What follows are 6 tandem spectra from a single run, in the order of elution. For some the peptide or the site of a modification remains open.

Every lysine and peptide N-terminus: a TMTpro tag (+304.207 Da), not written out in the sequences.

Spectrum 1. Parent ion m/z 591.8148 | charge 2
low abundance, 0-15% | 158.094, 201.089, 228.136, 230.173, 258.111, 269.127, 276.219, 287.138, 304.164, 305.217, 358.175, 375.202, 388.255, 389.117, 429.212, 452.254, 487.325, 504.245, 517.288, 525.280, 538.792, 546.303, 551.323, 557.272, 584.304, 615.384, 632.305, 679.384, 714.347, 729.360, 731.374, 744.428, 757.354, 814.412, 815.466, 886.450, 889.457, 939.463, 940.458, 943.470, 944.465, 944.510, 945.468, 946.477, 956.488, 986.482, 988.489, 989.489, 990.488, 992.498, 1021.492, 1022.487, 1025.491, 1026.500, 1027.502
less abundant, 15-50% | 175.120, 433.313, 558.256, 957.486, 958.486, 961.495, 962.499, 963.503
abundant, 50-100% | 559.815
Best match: M(ox)VQEAER 99%
Modifications: oxidation on M1
Precursor error: +9.7 ppm
Matched intensity: 39%
Cleavages seen: 6 of 6
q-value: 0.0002
Measured neutral mass: 1181.615 Da
Marked peaks: 158.094 y1-NH3+ | 175.120 y1+ | 287.138 y2-NH3+ | 304.164 y2+ | 305.217 whole tag | 358.175 y3-NH3+ | 375.202 y3+ | 452.254 b1+ | 487.325 b2-CH4SO+ | 504.245 y4+ | 551.323 b2+ | 559.815 p-CH4SO++ | 615.384 b3-CH4SO+ | 632.305 y5+ | 679.384 b3+ | 714.347 y6-NH3+ | 731.374 y6+ | 744.428 b4-CH4SO+ | 815.466 b5-CH4SO+ | 944.510 b6-CH4SO+ | 990.488 b6-H2O+

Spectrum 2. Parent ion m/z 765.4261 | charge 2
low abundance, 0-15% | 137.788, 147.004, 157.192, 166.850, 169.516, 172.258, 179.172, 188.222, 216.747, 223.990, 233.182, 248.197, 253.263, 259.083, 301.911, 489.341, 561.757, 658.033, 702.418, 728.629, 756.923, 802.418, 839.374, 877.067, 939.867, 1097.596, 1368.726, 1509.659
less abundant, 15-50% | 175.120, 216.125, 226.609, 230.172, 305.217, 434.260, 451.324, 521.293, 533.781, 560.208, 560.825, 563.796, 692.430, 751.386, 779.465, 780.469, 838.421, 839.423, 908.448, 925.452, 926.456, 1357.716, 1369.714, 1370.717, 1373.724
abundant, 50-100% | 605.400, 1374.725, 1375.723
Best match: ESTESSPGK 99%
Modifications: only the fixed ones
Precursor error: +9.6 ppm
Matched intensity: 26%
Cleavages seen: 6 of 8
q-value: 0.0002
Measured neutral mass: 1528.838 Da
Marked peaks: 305.217 whole tag | 434.260 b1+ | 451.324 y1+ | 521.293 b2+ | 605.400 y3+ | 692.430 y4+ | 751.386 b4+ | 779.465 y5+ | 838.421 b5+ | 925.452 b6+

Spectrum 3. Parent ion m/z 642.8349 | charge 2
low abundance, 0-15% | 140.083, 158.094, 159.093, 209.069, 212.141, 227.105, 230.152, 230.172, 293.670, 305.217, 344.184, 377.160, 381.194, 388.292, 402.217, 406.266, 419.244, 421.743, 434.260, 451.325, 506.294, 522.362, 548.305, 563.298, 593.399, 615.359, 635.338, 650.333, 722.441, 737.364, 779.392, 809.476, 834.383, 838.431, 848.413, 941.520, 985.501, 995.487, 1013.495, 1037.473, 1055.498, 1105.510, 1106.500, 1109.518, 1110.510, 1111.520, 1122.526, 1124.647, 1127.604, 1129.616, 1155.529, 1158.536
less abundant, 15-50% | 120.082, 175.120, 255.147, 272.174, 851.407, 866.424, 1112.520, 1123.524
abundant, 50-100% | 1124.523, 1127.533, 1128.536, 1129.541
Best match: ENSSGSFPR 99%
Modifications: only the fixed ones
Precursor error: +9.5 ppm
Matched intensity: 31%
Cleavages seen: 8 of 8
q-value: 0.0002
Measured neutral mass: 1283.655 Da
Marked peaks: 120.082 imm. F | 158.094 y1-NH3+ | 175.120 y1+ | 255.147 y2-NH3+ | 272.174 y2+ | 305.217 whole tag | 402.217 y3-NH3+ | 406.266 a1+ | 419.244 y3+ | 434.260 b1+ | 548.305 b2+ | 563.298 y5+ | 635.338 b3+ | 650.333 y6+ | 737.364 y7+ | 779.392 b5+ | 834.383 y8-NH3+ | 838.431 a6+ | 848.413 b6-H2O+ | 851.407 y8+ | 866.424 b6+ | 985.501 a7+ | 995.487 b7-H2O+ | 1013.495 b7+

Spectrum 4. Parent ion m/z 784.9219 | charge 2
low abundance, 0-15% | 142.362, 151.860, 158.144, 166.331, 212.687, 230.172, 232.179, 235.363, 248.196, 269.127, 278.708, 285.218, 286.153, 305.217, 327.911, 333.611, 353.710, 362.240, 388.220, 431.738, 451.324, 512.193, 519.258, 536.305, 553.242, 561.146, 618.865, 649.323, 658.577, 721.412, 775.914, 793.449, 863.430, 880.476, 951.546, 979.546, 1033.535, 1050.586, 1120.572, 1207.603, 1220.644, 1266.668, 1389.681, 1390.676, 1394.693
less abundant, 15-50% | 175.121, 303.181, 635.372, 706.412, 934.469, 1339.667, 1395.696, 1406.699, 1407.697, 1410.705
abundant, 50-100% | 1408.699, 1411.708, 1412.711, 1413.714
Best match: GSSVASSVASEQR 99%
Modifications: only the fixed ones
Precursor error: +10.6 ppm
Matched intensity: 29%
Cleavages seen: 11 of 12
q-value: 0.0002
Measured neutral mass: 1567.829 Da
Marked peaks: 175.121 y1+ | 286.153 y2-NH3+ | 303.181 y2+ | 305.217 whole tag | 362.240 b1+ | 519.258 y4+ | 536.305 b3+ | 635.372 b4+ | 706.412 b5+ | 775.914 p-H2O++ | 793.449 b6+ | 863.430 y8+ | 880.476 b7+ | 934.469 y9+ | 951.546 a8+ | 979.546 b8+ | 1033.535 y10+ | 1050.586 b9+ | 1120.572 y11+ | 1207.603 y12+ | 1266.668 b11+

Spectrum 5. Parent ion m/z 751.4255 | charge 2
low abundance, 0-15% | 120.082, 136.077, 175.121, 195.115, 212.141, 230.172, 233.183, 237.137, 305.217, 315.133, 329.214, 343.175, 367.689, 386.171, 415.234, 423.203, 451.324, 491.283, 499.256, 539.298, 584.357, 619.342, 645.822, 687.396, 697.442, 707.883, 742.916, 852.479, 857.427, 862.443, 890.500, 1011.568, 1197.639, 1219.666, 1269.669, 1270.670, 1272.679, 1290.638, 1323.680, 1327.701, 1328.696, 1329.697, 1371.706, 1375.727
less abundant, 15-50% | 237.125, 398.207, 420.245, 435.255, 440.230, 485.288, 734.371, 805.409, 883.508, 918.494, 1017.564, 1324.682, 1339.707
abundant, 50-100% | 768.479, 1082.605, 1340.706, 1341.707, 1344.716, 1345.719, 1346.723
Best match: EGGGEAALLPGAR 70%; alternatively EGGGEALALPGAR 20%
The order of two neighbouring residues is in doubt.
Measured neutral mass: 1500.836 Da
Marked peaks for the leading candidate: 175.121 y1+ | 305.217 whole tag | 491.283 b2+ | 697.442 y7+ | 734.371 b5+ | 742.916 p-NH3++ | 768.479 y8+ | 805.409 b6+ | 1011.568 y11+

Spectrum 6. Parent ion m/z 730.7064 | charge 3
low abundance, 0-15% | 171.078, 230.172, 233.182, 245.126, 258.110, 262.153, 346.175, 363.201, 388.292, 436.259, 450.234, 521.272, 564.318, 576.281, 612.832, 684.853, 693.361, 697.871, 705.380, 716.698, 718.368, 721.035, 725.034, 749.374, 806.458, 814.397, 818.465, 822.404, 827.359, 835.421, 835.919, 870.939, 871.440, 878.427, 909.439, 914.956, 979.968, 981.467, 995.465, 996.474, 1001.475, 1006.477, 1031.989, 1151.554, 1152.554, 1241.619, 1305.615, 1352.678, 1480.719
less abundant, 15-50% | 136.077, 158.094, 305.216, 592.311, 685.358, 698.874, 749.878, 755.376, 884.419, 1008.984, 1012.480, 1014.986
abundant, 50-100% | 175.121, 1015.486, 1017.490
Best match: MQEESLRQEYAASTSR 99%
Modifications: only the fixed ones
Precursor error: +12.2 ppm
Matched intensity: 47%
Cleavages seen: 14 of 15
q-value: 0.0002
Measured neutral mass: 2189.097 Da
Marked peaks: 136.077 imm. Y | 158.094 y1-NH3+ | 175.121 y1+ | 245.126 y2-NH3+ | 262.153 y2+ | 305.216 whole tag | 346.175 y3-NH3+ | 363.201 y3+ | 436.259 b1+ | 450.234 y4+ | 521.272 y5+ | 564.318 b2+ | 576.281 y10-NH3++ | 592.311 y6+ | 684.853 y12++ | 693.361 b3+ | 718.368 b9++ | 725.034 p-NH3+++ | 749.374 y13++ | 749.878 y13++ iso1 | 755.376 y7+ | 822.404 b4+ | 835.421 b11++ | 835.919 b11++ iso1 | 870.939 b12++ | 871.440 b12++ iso1 | 884.419 y8+ | 909.439 b5+ | 1012.480 y9+ | 1151.554 y10-NH3+ | 1152.554 y10-NH3+ iso1 | 1480.719 y13-NH3+

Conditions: In terms of species, the sample is from Mus musculus. Experimental condition: run type: fraction series; material: neocortex; fraction: basic pH fraction 42. Digest: trypsin. Data were collected with HCD fragmentation on Orbitrap Exploris 480.